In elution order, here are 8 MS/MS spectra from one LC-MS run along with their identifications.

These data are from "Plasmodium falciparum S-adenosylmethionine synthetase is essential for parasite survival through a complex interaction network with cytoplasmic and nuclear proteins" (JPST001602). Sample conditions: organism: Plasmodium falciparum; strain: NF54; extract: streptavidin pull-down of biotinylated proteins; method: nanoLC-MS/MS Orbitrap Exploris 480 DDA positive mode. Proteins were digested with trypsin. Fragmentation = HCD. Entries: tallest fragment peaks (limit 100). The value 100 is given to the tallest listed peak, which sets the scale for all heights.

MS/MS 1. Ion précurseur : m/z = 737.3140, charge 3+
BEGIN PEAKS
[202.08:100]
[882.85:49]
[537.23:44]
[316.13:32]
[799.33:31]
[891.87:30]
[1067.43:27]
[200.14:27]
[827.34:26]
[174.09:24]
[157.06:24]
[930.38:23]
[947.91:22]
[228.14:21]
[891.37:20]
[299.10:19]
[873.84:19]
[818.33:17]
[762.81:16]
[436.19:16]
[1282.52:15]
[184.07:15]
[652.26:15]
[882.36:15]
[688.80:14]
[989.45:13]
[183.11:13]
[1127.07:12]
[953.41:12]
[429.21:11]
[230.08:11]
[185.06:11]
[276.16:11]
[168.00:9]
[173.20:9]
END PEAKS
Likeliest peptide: NSNIQENQTNHMFDTC[Carbamidomethyl]EK
Confidence: 99%
PTMs: carbamidomethylation on C16
Theoretical neutral mass: 2208.9164 Da
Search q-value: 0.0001
Identified fragments:
  174.09 a2+
  184.07 b2-H2O+
  185.06 b2-NH3+
  200.14 int NI-CO
  202.08 b2+
  228.14 int NI
  276.16 y2+
  299.10 b3-NH3+
  316.13 b3+
  429.21 b4+
  436.19 y3+
  537.23 y4+
  652.26 y5+
  762.81 y12++
  799.33 y6+
  818.33 y13-H2O++
  827.34 y13++
  882.36 y14-H2O++
  882.85 y14-NH3++
  891.37 y14++
  891.87 y14++ 13C
  930.38 y7+
  947.91 y15++
  1067.43 y8+
  1282.52 y10+

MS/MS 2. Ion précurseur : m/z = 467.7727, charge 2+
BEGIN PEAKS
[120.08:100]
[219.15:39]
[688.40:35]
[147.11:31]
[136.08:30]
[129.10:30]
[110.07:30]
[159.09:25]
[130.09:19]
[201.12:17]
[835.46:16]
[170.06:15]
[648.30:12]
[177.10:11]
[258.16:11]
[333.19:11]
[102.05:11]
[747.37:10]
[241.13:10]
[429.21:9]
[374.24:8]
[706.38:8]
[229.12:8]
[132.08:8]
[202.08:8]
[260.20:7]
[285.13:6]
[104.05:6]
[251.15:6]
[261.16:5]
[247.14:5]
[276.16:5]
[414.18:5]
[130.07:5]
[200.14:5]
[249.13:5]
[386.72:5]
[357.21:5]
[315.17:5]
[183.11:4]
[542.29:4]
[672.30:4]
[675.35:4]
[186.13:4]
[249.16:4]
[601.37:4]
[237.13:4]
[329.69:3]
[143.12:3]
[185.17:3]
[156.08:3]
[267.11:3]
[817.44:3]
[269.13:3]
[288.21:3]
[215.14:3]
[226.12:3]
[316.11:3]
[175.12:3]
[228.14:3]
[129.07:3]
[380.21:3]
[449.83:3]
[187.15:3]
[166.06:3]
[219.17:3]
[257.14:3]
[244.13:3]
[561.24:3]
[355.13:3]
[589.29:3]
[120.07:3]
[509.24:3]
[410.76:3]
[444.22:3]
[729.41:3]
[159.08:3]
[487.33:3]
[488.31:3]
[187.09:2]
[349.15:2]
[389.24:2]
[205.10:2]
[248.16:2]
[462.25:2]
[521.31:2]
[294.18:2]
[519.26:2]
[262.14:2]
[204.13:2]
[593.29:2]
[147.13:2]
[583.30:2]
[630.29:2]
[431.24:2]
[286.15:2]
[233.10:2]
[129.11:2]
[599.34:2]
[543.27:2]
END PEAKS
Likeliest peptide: VFSNINIK
Confidence: 99%
PTMs: none
Theoretical neutral mass: 933.5284 Da
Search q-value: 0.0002
Identified fragments:
  120.08 Imm-F
  129.10 y1-H2O+
  130.09 y1-NH3+
  147.11 y1+
  219.15 a2+
  247.14 b2+
  260.20 y2+
  315.17 int SNI
  349.15 int FSN
  357.21 y3-NH3+
  374.24 y3+
  429.21 int SNIN
  487.33 y4+
  601.37 y5+
  675.35 b6+
  688.40 y6+
  817.44 y7-H2O+
  835.46 y7+

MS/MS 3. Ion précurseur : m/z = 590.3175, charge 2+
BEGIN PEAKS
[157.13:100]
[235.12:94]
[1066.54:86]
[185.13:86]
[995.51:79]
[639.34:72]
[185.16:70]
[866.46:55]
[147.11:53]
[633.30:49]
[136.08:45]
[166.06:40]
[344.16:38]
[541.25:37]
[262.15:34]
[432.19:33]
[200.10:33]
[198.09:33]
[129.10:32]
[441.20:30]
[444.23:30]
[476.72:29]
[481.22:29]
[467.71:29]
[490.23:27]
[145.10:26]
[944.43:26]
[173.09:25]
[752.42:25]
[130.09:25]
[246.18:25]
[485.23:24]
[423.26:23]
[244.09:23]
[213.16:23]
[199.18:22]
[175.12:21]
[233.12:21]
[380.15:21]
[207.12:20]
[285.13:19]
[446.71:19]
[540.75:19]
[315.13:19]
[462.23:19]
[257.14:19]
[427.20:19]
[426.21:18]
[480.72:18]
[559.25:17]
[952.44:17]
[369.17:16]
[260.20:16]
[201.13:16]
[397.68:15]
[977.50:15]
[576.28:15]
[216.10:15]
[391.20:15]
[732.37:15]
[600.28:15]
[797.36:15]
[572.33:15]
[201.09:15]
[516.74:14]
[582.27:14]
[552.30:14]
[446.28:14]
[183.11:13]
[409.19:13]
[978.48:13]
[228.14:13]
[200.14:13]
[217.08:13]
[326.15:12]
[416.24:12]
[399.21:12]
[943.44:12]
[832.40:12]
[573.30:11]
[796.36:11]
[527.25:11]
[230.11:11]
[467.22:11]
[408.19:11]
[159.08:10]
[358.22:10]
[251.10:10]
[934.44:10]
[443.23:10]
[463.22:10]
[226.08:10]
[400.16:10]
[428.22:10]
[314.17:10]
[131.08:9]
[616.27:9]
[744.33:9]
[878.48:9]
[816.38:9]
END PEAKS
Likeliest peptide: IAENISEYIK
Confidence: 99%
PTMs: none
Theoretical neutral mass: 1178.6183 Da
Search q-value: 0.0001
Identified fragments:
  129.10 y1-H2O+
  130.09 y1-NH3+
  136.08 Imm-Y
  147.11 y1+
  157.13 a2+
  185.13 b2+
  260.20 y2+
  314.17 b3+
  315.13 int AEN
  380.15 int SEY
  423.26 y3+
  428.22 b4+
  552.30 y4+
  639.34 y5+
  752.42 y6+
  866.46 y7+
  977.50 y8-H2O+
  978.48 y8-NH3+
  995.51 y8+
  1066.54 y9+

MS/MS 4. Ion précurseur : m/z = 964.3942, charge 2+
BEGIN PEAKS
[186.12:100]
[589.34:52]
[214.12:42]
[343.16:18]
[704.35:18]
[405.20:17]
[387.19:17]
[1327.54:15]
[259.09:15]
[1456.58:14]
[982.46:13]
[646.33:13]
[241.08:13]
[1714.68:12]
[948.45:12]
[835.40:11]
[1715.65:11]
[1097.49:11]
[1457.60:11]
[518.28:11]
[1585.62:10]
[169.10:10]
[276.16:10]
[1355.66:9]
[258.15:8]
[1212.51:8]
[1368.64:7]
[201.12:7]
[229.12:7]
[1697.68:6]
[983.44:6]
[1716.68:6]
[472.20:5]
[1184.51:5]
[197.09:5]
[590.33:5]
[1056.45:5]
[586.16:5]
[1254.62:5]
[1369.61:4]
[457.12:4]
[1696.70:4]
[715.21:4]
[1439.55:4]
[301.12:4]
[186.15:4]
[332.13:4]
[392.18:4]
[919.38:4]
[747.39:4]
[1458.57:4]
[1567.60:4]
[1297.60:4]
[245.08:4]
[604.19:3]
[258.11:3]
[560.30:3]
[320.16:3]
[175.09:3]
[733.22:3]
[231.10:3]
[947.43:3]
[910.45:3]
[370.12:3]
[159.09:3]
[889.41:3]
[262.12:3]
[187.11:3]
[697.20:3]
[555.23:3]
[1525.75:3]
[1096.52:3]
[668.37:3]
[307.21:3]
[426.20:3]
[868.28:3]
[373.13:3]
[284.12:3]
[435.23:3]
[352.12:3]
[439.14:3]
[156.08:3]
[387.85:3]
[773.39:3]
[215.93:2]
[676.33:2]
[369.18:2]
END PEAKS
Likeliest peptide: NVEEEDDDFMDAIEEK
Confidence: 99%
PTMs: none
Theoretical neutral mass: 1926.7677 Da
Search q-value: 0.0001
Identified fragments:
  186.12 a2+
  197.09 b2-NH3+
  201.12 int VE-CO
  214.12 b2+
  229.12 int VE
  231.10 int EE-CO
  241.08 int EE-H2O
  245.08 int ED
  258.15 y2-H2O+
  259.09 int EE
  276.16 y2+
  343.16 b3+
  387.19 y3-H2O+
  405.20 y3+
  472.20 b4+
  518.28 y4+
  704.35 y6+
  835.40 y7+
  982.46 y8+
  1097.49 y9+
  1212.51 y10+
  1327.54 y11+
  1439.55 y12-NH3+
  1456.58 y12+
  1567.60 y13-H2O+
  1585.62 y13+
  1714.68 y14+

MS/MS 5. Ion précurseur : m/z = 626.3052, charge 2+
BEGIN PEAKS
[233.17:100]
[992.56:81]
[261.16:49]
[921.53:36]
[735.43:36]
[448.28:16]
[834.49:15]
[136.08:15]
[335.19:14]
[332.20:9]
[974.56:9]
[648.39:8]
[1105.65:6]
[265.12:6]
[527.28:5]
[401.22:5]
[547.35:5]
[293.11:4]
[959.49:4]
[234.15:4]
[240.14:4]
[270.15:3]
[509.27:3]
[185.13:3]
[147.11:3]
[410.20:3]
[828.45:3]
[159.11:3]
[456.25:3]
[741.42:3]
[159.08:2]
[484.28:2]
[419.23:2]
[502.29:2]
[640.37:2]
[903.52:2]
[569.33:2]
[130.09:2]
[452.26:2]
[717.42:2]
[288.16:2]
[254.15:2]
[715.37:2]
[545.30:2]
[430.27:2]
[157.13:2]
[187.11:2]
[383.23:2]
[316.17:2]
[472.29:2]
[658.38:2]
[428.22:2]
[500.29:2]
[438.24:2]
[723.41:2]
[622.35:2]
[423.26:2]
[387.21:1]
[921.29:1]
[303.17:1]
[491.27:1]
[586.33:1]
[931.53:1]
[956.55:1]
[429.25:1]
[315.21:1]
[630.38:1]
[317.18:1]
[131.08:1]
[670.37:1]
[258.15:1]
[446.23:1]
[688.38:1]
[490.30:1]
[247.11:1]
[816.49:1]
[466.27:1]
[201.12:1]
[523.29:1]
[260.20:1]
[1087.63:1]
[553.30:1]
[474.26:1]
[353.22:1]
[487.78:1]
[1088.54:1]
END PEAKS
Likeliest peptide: YEMIEYYLK
Confidence: 90%
PTMs: none
Theoretical neutral mass: 1250.5893 Da
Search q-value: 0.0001
Identified fragments:
  130.09 y1-NH3+
  136.08 Imm-Y
  147.11 y1+
  260.20 y2+
  265.12 a2+
  293.11 b2+
  423.26 y3+
  586.33 y4+
  715.37 y5+
  828.45 y6+
  959.49 y7+
  1088.54 y8+
Probable co-eluting peptide: FLASVSTVLTSK (2+, m/z 626.86): y2+ 234.15, b2+ 261.16, b3+ 332.20, y3+ 335.19, b4+ 419.23, y4+ 448.28, y5+ 547.35, y6+ 648.39, y7+ 735.43, y8+ 834.49, y9+ 921.53, y10+ 992.56, y11+ 1105.65

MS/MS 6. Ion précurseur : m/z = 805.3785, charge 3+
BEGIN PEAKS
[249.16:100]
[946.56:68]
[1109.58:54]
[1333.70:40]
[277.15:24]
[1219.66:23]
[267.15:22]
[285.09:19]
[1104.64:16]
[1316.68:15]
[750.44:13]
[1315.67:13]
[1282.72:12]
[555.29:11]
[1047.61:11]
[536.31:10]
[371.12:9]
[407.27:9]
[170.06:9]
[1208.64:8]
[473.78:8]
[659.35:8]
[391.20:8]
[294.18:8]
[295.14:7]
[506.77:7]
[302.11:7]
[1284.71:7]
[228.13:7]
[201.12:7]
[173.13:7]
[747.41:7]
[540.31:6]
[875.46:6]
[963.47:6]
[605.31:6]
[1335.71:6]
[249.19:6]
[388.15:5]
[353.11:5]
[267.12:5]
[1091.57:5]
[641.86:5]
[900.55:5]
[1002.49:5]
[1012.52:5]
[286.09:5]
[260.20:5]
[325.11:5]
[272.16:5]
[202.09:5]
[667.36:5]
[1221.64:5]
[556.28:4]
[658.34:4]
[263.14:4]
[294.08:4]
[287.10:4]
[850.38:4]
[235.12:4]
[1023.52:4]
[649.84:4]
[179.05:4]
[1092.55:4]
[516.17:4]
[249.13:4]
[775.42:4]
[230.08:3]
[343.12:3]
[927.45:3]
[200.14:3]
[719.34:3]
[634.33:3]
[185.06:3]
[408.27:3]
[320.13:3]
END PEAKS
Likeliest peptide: WDEGDFDNNLVPHQLENMIK
Confidence: 90%
PTMs: none
Theoretical neutral mass: 2413.1009 Da
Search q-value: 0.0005
Identified fragments:
  260.20 y2+
  302.11 b2+
  506.77 y8++
  555.29 y9++
  634.33 y5+
  747.41 y6+
  775.42 y13++
  875.46 y7+
  1012.52 y8+
  1091.57 y9-H2O+
  1092.55 y9-NH3+
  1109.58 y9+
  1208.64 y10+

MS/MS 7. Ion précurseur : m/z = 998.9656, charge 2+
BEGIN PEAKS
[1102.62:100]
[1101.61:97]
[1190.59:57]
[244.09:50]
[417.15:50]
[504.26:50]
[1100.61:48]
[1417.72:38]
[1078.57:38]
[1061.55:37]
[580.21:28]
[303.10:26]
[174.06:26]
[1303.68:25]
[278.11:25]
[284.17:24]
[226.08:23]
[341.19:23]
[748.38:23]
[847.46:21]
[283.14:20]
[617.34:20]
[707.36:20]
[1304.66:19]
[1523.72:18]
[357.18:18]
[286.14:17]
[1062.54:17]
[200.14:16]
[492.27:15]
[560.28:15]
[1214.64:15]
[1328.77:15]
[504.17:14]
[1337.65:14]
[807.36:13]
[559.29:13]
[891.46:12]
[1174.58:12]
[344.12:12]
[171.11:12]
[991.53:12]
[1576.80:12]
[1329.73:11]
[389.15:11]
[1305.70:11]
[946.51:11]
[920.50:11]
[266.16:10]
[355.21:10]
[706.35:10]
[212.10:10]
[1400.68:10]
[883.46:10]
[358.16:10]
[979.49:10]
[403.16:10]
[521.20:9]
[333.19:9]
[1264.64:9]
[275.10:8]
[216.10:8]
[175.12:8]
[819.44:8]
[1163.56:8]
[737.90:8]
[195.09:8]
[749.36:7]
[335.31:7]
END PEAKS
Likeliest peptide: [Acetyl]-MENYNIEDVVMIYGHK
Confidence: 99%
PTMs: acetylation on the N-terminus
Theoretical neutral mass: 1995.9070 Da
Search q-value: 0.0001
Identified fragments:
  174.06 b1+
  266.16 y2-H2O+
  275.10 a2+
  284.17 y2+
  303.10 b2+
  341.19 y3+
  357.18 int NIE
  389.15 a3+
  417.15 b3+
  504.26 y4+
  521.20 int ENYN
  580.21 b4+
  617.34 y5+
  748.38 y6+
  847.46 y7+
  946.51 y8+
  1061.55 y9+
  1190.59 y10+
  1303.68 y11+
  1400.68 y12-NH3+
  1417.72 y12+
Probable co-eluting peptide: EYQDMNIPLAIFPEGTR (2+, m/z 997.49): y1+ 175.12, y3+ 333.19, y5+ 559.29, y6+ 706.35, y7+ 819.44, y10+ 1100.61

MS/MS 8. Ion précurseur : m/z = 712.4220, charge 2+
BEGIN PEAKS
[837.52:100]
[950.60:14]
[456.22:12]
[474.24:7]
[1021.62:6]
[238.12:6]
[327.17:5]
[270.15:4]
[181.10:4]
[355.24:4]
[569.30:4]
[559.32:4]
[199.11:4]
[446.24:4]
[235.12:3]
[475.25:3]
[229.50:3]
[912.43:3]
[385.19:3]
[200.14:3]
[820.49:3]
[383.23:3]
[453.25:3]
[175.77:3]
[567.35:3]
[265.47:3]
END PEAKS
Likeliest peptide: FGPTAIPLPLLER
Confidence: 90%
PTMs: none
Theoretical neutral mass: 1422.8235 Da
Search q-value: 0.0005
Identified fragments:
  181.10 int PT-H2O
  199.11 int PT
  270.15 int PTA
  327.17 int GPTA
  383.23 int PTAI
  385.19 b4-H2O+
  446.24 a5+
  456.22 b5-H2O+
  474.24 b5+
  569.30 b6-H2O+
  820.49 y7-NH3+
  837.52 y7+
  950.60 y8+
  1021.62 y9+